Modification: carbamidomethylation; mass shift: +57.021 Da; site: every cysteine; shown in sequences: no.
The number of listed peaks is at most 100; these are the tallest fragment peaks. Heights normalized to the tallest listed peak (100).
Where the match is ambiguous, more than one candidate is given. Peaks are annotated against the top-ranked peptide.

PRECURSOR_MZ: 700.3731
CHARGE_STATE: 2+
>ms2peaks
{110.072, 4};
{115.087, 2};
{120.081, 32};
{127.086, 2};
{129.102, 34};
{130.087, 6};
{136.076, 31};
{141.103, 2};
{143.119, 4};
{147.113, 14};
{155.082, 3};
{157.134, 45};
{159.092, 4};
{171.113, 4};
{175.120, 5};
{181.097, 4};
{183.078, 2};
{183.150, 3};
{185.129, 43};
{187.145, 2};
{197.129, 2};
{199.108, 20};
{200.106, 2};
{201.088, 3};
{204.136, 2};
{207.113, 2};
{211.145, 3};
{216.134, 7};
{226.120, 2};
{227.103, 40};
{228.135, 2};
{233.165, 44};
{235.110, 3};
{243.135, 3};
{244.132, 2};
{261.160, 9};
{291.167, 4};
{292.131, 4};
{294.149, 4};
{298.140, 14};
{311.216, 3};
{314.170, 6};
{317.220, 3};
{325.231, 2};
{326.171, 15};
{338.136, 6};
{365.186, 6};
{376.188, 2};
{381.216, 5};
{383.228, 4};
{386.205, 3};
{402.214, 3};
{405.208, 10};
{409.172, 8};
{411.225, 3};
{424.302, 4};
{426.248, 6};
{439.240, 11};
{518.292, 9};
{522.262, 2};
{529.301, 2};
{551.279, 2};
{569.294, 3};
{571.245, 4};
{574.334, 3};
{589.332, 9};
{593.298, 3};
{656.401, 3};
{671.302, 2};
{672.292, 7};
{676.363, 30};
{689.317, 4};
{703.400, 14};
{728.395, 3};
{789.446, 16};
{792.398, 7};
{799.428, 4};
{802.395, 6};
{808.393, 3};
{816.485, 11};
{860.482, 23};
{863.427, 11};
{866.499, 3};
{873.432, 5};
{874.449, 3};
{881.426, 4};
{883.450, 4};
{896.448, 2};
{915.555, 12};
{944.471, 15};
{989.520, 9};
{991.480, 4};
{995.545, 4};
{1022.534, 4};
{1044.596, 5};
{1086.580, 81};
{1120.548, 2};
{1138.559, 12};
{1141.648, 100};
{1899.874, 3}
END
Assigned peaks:
129.102	y1-H2O
130.087	y1-NH3
147.113	y1
157.134	a2
185.129	b2
204.136	y2
291.167	y3
298.140	int PEA
314.170	b3
383.228	a4
386.205	int SALN
405.208	y4
411.225	b4
518.292	y5
522.262	b5-H2O
569.294	int PEALSA
589.332	y6
593.298	b6-H2O
676.363	y7
789.446	y8
860.482	y9
989.520	y10
995.545	b10
1086.580	y11
Peptide call: ALEPEALSALNSGK
Confidence: 99%
Alternatives: n/a
Mods: none
Molecular formula: C60H102N16O22
Precursor mass error: -2.7 ppm
Intensity explained: 39%
Backbone bonds with an ion: 12 of 13
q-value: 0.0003
Protein match: Glycosyltransferase (LOC100826193, I1GZD7)
Neutral mass: 1398.732 Da
Order not fixed by the main ion series: A1-L2

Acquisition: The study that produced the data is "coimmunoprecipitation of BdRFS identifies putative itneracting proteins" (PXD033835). This one is from Brachypodium distachyon. Co-IP eluates run briefly on 12.5% SDS-PAGE, excised as single band, reduced, alkylated, in-gel trypsin digested; nanoLC on C18 PepMap 25 cm, 30 min gradient; Q Exactive HF-X top-15 DDA with HCD. Sample conditions: material: leaf; health: healthy; extract: co-immunoprecipitation eluate, in-gel trypsin digest. Proteolysis: trypsin. Fragment peaks have been charge-reduced to 1+ wherever their charge could be determined.